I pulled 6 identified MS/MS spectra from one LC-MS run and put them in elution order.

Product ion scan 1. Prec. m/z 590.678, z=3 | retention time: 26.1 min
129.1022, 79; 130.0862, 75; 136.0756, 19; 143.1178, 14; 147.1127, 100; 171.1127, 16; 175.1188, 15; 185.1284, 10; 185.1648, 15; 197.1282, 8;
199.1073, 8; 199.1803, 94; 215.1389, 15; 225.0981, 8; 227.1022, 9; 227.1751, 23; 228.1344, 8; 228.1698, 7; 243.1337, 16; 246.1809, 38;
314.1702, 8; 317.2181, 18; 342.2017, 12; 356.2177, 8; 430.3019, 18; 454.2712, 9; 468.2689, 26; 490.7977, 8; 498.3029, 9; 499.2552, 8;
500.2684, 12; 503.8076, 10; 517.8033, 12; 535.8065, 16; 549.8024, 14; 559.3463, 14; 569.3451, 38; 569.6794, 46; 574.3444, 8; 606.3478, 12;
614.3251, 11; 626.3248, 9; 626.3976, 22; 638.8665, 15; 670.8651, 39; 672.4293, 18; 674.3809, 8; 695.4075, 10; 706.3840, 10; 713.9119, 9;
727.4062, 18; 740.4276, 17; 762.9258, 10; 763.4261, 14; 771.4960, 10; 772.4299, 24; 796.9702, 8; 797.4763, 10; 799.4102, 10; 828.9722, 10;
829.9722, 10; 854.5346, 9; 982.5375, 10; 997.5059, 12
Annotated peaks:
* 147.1127 = y1
* 246.1809 = y2
* 317.2181 = y3
* 430.3019 = y4
* 559.3463 = y5
* 672.4293 = y6
* 771.4960 = y7
* 772.4299 = y13 2+
* 828.9722 = y14 2+
* 227.1751 = b2
* 342.2017 = b3
* 498.3029 = b4
* 626.3976 = b5
* 500.2684 = b8 2+
* 549.8024 = b9 2+
* 606.3478 = b10 2+
* 670.8651 = b11 2+
* 727.4062 = b12 2+
* 762.9258 = b13 2+
* 129.1022 = y1-H2O
* 130.0862 = y1-NH3
* 228.1698 = y2-H2O
* 854.5346 = y8-CH4SO
* 740.4276 = y13-CH4SO 2+
* 763.4261 = y13-H2O 2+
* 796.9702 = y14-CH4SO 2+
* 199.1803 = a2
* 569.3451 = prec-CH4SO 3+
* 143.1178 = int(AV-CO)
* 171.1127 = int(AV)
* 185.1284 = int(LA)
* 199.1073 = int(PE-CO)
* 215.1389 = int(IE-CO)
* 227.1022 = int(PE)
* 243.1337 = int(IE)
* 314.1702 = int(ELA)
* 356.2177 = int(IEL)
* 569.6794 = prec-CH4SO 3+ iso1
* 797.4763 = y14-CH4SO 2+ iso1
ID: LIDRKPEM(ox)VIELAVK
Certainty: near certain
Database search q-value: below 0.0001; Neutral mass: 1769.012 Da

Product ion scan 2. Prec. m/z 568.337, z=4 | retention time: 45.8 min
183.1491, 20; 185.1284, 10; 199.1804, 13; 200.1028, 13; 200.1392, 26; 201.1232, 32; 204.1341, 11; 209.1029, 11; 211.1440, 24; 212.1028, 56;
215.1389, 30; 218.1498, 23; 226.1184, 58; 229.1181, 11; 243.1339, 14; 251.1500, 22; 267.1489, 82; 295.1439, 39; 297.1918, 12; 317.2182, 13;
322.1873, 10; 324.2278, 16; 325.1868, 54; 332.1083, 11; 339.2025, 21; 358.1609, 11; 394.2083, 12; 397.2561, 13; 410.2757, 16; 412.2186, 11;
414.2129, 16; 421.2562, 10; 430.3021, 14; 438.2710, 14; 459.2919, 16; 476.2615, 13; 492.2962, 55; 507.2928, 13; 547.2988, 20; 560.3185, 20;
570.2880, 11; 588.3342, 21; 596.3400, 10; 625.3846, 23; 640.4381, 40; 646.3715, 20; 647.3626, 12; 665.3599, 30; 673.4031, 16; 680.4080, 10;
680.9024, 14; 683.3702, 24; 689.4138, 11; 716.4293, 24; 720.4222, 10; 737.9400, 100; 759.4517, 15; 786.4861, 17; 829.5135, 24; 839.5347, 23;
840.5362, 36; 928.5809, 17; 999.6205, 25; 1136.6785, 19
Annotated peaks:
* 218.1498 = y2
* 459.2919 = y4
* 588.3342 = y5
* 716.4293 = y6
* 829.5135 = y7
* 928.5809 = y8
* 999.6205 = y9
* 1136.6785 = y10
* 625.3846 = y11 2+
* 689.4138 = y12 2+
* 737.9400 = y13 2+
* 492.2962 = y13 3+
* 211.1440 = b2
* 325.1868 = b3
* 438.2710 = b4
* 596.3400 = b6
* 683.3702 = b7
* 200.1392 = y2-H2O
* 201.1232 = y2-NH3
* 680.4080 = y12-H2O 2+
* 680.9024 = y12-NH3 2+
* 507.2928 = b5-H2O
* 665.3599 = b7-H2O
* 183.1491 = a2
* 297.1918 = a3
* 410.2757 = a4
* 200.1028 = int(QA)
* 209.1029 = int(HA)
* 212.1028 = int(PN)
* 215.1389 = int(EL-CO)
* 226.1184 = int(PQ)
* 243.1339 = int(EL)
* 251.1500 = int(LH)
* 322.1873 = int(LHA)
* 339.2025 = int(IPQ)
* 412.2186 = int(PNIS)
* 421.2562 = int(LHAV)
* 476.2615 = int(PQLH)
* 547.2988 = int(PQLHA)
* 570.2880 = int(PNISAS)
* 646.3715 = int(PQLHAV)
ID: LPNISASIPQLHAVIKELQAK
Certainty: near certain
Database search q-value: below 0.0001; Neutral mass: 2269.319 Da
Likely interfering peptide: FFAQPILLGK (2+, m/z 567.34): y2 204.1341, b2 295.1439, y3 317.2182, y4 430.3021, y6 640.4381, y8 839.5347

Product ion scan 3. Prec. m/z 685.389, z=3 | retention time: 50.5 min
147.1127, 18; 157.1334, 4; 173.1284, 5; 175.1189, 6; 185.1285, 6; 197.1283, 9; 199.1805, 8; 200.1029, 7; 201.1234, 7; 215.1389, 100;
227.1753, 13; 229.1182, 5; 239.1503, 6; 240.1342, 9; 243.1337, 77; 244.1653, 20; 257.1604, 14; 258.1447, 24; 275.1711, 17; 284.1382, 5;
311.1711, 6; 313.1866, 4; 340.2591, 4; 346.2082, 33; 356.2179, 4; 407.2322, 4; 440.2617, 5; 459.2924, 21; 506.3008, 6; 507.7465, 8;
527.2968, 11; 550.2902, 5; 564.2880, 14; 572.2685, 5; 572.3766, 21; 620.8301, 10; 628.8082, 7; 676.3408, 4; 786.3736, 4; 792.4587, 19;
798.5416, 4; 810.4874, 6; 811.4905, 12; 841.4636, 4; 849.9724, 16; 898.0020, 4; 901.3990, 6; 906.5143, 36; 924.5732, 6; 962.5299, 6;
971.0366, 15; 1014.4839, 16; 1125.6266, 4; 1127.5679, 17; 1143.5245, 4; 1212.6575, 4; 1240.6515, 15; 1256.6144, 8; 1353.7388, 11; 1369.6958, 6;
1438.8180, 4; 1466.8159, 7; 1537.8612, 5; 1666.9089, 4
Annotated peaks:
* 147.1127 = y1
* 275.1711 = y2
* 346.2082 = y3
* 459.2924 = y4
* 572.3766 = y5
* 798.5416 = y7
* 792.4587 = y14 2+
* 849.9724 = y15 2+
* 906.5143 = y16 2+
* 971.0366 = y17 2+
* 243.1337 = b2
* 356.2179 = b3
* 1127.5679 = b10
* 564.2880 = b10 2+
* 1256.6144 = b11
* 628.8082 = b11 2+
* 1369.6958 = b12
* 257.1604 = y2-H2O
* 258.1447 = y2-NH3
* 841.4636 = y15-NH3 2+
* 898.0020 = y16-NH3 2+
* 962.5299 = y17-NH3 2+
* 676.3408 = b12-H2O 2+
* 215.1389 = a2
* 157.1334 = int(LA-CO)
* 185.1285 = int(LA)
* 199.1805 = int(LI-CO)
* 200.1029 = int(AQ)
* 201.1234 = int(LD-CO)
* 227.1753 = int(LI)
* 229.1182 = int(LD)
* 313.1866 = int(LAQ)
* 340.2591 = int(LIL)
ID: IELDSGRVEQELILLAQK
Certainty: near certain
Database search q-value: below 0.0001; Neutral mass: 2053.145 Da

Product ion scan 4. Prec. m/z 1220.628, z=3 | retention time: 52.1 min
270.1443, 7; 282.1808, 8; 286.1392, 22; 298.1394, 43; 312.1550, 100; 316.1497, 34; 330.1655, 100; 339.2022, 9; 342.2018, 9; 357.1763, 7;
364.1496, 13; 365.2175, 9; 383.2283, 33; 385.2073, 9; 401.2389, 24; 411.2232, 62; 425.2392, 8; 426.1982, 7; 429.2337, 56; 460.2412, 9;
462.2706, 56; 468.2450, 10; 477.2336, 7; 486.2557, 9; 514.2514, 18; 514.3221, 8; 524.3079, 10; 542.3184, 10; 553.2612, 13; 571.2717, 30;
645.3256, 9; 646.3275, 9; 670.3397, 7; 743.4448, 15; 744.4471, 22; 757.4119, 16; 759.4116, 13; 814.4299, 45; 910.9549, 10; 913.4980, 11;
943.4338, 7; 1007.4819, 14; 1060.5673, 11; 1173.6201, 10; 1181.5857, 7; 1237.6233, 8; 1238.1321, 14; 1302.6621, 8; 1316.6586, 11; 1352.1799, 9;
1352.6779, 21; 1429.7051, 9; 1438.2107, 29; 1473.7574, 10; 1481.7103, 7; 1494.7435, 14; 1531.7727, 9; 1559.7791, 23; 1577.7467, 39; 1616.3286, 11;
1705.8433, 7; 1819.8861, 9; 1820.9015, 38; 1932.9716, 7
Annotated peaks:
* 460.2412 = y4
* 757.4119 = y7
* 814.4299 = y8
* 913.4980 = y9
* 1060.5673 = y10
* 1352.6779 = y12
* 1481.7103 = y13
* 1820.9015 = y17
* 910.9549 = y17 2+
* 1173.6201 = y22 2+
* 1238.1321 = y23 2+
* 1302.6621 = y24 2+
* 1473.7574 = y28 2+
* 1559.7791 = y30 2+
* 1616.3286 = y31 2+
* 330.1655 = b3
* 429.2337 = b4
* 542.3184 = b5
* 1705.8433 = y16-H2O
* 312.1550 = b3-H2O
* 411.2232 = b4-H2O
* 524.3079 = b5-H2O
* 401.2389 = a4
* 514.3221 = a5
* 286.1392 = int(LGD)
* 298.1394 = int(DTV-H2O)
* 316.1497 = int(DTV)
* 357.1763 = int(LGDA)
* 385.2073 = int(VLGD)
* 514.2514 = int(PSLTD)
ID: IDTVLGDASALEEGLLNKPGGKEYEFVGPSLTDPK
Certainty: very likely
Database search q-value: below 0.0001; Neutral mass: 3658.862 Da

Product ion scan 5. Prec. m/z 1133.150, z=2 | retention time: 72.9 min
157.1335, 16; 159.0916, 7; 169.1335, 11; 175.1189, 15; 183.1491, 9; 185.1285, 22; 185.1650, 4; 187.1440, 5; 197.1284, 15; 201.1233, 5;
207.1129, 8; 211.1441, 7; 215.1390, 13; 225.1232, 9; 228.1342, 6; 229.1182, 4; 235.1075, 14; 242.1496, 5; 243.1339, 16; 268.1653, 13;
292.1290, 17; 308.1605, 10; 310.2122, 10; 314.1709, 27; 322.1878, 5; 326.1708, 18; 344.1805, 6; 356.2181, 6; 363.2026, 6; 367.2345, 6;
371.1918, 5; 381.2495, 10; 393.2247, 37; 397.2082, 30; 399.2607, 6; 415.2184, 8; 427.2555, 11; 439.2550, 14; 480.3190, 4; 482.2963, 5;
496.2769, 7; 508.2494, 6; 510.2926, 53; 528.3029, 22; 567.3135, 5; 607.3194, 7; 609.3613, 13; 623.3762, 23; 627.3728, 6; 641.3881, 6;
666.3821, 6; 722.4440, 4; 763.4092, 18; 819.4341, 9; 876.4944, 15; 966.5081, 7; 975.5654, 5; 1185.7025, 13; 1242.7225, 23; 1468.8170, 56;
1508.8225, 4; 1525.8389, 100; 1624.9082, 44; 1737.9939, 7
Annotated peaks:
* 175.1189 = y1
* 322.1878 = y2
* 393.2247 = y3
* 508.2494 = y4
* 607.3194 = y5
* 763.4092 = y7
* 876.4944 = y8
* 975.5654 = y9
* 1185.7025 = y11
* 1242.7225 = y12
* 1468.8170 = y14
* 1525.8389 = y15
* 1624.9082 = y16
* 1737.9939 = y17
* 185.1285 = b2
* 314.1709 = b3
* 427.2555 = b4
* 528.3029 = b5
* 641.3881 = b6
* 1508.8225 = y15-NH3
* 510.2926 = b5-H2O
* 623.3762 = b6-H2O
* 722.4440 = b7-H2O
* 157.1335 = a2
* 399.2607 = a4
* 183.1491 = int(PL-CO)
* 187.1440 = int(LT-CO)
* 197.1284 = int(LT-H2O)
* 211.1441 = int(PL)
* 215.1390 = int(LT)
* 225.1232 = int(IE-H2O)
* 243.1339 = int(IE)
* 268.1653 = int(GPL)
* 310.2122 = int(PLV)
* 326.1708 = int(ELT-H2O)
* 344.1805 = int(ELT)
* 356.2181 = int(IEL)
* 367.2345 = int(IVGP)
* 371.1918 = int(GVVD)
* 397.2082 = int(EGPL)
* 480.3190 = int(PLVIG)
ID: AIELTIVGPEGPLVIGVVDAFR
Certainty: near certain
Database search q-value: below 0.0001; Neutral mass: 2264.285 Da

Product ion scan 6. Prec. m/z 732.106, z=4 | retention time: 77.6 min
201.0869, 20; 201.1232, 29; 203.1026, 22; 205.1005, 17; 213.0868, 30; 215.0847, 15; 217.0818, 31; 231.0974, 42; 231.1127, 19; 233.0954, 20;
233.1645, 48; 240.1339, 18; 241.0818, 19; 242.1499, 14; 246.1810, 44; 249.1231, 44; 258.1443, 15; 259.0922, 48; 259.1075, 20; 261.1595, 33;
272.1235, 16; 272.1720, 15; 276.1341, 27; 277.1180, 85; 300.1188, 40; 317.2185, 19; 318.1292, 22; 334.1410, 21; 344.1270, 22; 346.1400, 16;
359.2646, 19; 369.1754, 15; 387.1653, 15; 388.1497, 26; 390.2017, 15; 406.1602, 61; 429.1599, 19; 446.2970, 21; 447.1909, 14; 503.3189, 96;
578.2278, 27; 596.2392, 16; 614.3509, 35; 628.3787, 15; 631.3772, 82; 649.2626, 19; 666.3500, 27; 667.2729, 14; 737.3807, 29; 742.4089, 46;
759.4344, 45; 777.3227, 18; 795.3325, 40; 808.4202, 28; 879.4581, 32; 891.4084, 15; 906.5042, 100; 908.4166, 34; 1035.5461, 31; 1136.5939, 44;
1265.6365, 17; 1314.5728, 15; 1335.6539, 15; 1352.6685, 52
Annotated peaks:
* 246.1810 = y2
* 359.2646 = y3
* 446.2970 = y4
* 503.3189 = y5
* 631.3772 = y6
* 759.4344 = y7
* 906.5042 = y8
* 1035.5461 = y9
* 1136.5939 = y10
* 1265.6365 = y11
* 1352.6685 = y12
* 233.0954 = b2
* 596.2392 = b5
* 667.2729 = b6
* 795.3325 = b7
* 908.4166 = b8
* 614.3509 = y6-NH3
* 742.4089 = y7-NH3
* 1335.6539 = y12-NH3
* 215.0847 = b2-H2O
* 344.1270 = b3-H2O
* 578.2278 = b5-H2O
* 649.2626 = b6-H2O
* 777.3227 = b7-H2O
* 205.1005 = a2
* 334.1410 = a3
* 201.1232 = int(LS)
* 203.1026 = int(TE-CO)
* 213.0868 = int(TE-H2O)
* 217.0818 = int(ES)
* 231.0974 = int(TE)
* 233.1645 = int(LF-CO)
* 240.1339 = int(GSI-H2O)
* 241.0818 = int(EE-H2O)
* 242.1499 = int(QL)
* 249.1231 = int(FE-CO)
* 258.1443 = int(GSI)
* 259.0922 = int(EE)
* 259.1075 = int(FE-H2O)
* 261.1595 = int(LF)
* 276.1341 = int(FQ)
* 277.1180 = int(FE)
* 300.1188 = int(TES-H2O)
* 318.1292 = int(TES)
* 388.1497 = int(FEE-H2O)
* 390.2017 = int(LFE)
* 406.1602 = int(FEE)
ID: MTESFAQLFEEFLSETEFQQGSIVK
Certainty: near certain
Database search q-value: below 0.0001; Neutral mass: 2924.395 Da

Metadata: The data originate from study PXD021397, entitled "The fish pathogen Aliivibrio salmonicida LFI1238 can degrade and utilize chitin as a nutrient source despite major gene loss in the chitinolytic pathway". In terms of species, the sample is from Aliivibrio salmonicida LFI1238. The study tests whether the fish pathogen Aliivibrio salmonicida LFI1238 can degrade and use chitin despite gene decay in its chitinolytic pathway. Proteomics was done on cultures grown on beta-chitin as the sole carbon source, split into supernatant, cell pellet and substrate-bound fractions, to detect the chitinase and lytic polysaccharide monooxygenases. Proteolysis was carried out with trypsin. How were the spectra acquired? On Q Exactive, using HCD.